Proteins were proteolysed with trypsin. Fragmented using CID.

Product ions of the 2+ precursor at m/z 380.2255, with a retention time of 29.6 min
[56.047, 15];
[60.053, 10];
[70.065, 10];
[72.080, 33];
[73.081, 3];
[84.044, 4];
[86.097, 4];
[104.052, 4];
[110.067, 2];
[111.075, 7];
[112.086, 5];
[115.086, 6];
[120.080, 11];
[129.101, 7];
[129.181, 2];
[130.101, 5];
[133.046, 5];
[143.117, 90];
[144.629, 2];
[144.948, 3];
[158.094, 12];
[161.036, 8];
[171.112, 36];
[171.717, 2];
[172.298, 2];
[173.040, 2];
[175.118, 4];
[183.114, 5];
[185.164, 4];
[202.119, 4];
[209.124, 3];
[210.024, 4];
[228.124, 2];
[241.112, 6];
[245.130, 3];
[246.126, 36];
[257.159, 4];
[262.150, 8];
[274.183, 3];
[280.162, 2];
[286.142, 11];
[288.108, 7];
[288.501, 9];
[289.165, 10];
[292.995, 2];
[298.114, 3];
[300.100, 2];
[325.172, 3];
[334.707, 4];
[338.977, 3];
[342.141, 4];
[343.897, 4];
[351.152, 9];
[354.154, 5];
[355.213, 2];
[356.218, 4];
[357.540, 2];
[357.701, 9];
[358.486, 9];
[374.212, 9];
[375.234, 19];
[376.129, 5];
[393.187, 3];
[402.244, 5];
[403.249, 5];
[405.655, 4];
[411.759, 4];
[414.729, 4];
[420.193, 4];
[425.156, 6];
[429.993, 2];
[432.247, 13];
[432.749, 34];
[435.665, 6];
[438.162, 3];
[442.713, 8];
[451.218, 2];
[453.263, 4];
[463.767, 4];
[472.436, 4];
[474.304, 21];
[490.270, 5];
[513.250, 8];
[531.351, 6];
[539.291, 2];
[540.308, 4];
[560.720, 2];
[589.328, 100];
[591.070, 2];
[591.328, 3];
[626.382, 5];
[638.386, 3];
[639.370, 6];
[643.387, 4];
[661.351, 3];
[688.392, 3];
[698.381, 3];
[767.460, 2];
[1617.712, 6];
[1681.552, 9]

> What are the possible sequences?
1) AVDVLSR (prob. 99%)

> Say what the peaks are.
imm(V) = 72.080; imm(L/I) = 86.097; imm(R-NH3) = 112.086; a2 = 143.117; y1-NH3 = 158.094; b2 = 171.112; y1 = 175.118; y2 = 262.150; b3 = 286.142; y3 = 375.234; y4 = 474.304; y5 = 589.328; y6 = 688.392

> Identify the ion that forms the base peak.
That's y5 at m/z 589.328, in other words the last 5 residues (DVLSR), charge 1+.

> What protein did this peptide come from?
AP-endonuclease/AP-lyase / DNA-(Apurinic or apyrimidinic site) lyase (HFX_2720, I3R838), residues 302 to 308.

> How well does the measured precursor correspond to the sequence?
The theoretical value, m/z 380.2216, yields a relative error of +10.2 ppm.

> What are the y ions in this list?
y1, y2, y3, y4, y5 and y6.